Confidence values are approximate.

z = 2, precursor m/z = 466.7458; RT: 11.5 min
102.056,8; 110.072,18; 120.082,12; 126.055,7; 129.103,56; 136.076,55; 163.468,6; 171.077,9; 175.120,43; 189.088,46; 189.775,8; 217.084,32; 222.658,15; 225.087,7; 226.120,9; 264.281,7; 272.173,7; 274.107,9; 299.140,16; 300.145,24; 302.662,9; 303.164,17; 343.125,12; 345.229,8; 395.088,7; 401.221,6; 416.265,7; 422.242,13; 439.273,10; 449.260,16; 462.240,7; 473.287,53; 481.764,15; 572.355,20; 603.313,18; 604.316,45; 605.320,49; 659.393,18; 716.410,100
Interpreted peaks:
  102.056 immonium E
  175.120 y1
  189.088 a2
  217.084 b2
  274.107 b3
  343.125 b4-H2O
  345.229 y3
  416.265 y4
  473.287 y5
  572.355 y6
  659.393 y7
  716.410 y8
ID: SEGSVGAGLR (0.99)
Mods: none
Molecular formula: C37H65N13O15
Monoisotopic mass: 931.4723 Da
Error: +5.1 ppm
Explained intensity: 43%
Bond coverage: 7 of 9
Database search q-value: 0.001
Protein match: Alanine--tRNA ligase (alaS, A0A1M6ID53)
Position in protein: 684-693
Precursor neutral mass: 931.477 Da
Cleavage: one end was not made by the enzyme

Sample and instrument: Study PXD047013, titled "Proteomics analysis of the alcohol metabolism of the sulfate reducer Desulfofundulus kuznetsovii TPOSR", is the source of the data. The material is from Desulfofundulus sp. TPOSR. The study asks which enzymes a newly isolated thermophilic sulfate reducer uses to oxidise methanol, since its methyl transferase operon is incomplete. Cells were grown with sulfate and methanol, ethanol or lactate as electron donor, in medium with or without cobalt and vitamin B12, and whole-cell proteomes were compared by label-free quantification. The sample: strain: TPOSR (DSM 110707); genome: GCF_011393055.1; material: cells; treatment: methanol (20 mM) as electron donor; time: mid-exponential phase. Enzyme: trypsin. Data were collected with HCD fragmentation on Orbitrap Exploris 480.